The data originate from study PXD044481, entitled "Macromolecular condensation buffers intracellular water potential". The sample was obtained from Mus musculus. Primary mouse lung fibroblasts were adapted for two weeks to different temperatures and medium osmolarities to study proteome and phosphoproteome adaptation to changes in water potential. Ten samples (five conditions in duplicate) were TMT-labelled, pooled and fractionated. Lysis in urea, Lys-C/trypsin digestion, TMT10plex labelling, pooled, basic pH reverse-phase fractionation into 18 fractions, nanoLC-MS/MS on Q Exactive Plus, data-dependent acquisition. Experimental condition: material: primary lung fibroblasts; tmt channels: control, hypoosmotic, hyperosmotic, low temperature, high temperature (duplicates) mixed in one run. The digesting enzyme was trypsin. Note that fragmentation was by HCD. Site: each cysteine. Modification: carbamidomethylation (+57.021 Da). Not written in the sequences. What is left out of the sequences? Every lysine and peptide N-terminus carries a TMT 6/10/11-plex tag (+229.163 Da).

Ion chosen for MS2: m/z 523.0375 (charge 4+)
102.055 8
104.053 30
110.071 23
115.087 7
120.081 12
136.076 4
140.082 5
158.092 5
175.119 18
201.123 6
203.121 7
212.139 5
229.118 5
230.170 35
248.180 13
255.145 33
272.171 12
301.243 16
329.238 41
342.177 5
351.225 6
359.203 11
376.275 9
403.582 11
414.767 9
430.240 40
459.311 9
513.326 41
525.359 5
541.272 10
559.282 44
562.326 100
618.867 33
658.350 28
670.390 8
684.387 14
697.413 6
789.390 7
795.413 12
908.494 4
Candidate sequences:
* VPVFRPM(+15.99)DLMVEASPR [0.85]
* VPVFRPMDLM(+15.99)VEASPR [0.05]
Molecular formula: C90[13C]4H154N23[15N]O25S2
Error: +7.0 ppm
Bonds covered: 10 of 15
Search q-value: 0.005
Protein: Serine/threonine-protein phosphatase 2A 55 kDa regulatory subunit B alpha isoform (Ppp2r2a, Q6P1F6)
Taxon: Mus musculus
Measured neutral mass: 2088.121 Da
Matched peaks under the best match: 175.12 = y_1 +R, 272.17 = y_2 +P, 359.20 = y_3 +S, 430.24 = y_4 +A, 559.28 = y_5 +E, 658.35 = y_6 +V, 789.39 = y_7 +M, 329.24 = b_1 +V, 525.36 = b_3 +PV, 414.77 = b_5++ +FR, 158.09 = y_1-NH3, 255.15 = y_2-NH3, 342.18 = y_3-NH3, 541.27 = y_5-H2O, 301.24 = a_1, 201.12 = int. DL-CO, 229.12 = int. DL, 102.06 = immonium E, 104.05 = immonium M, 120.08 = immonium F, 230.17 = intact tag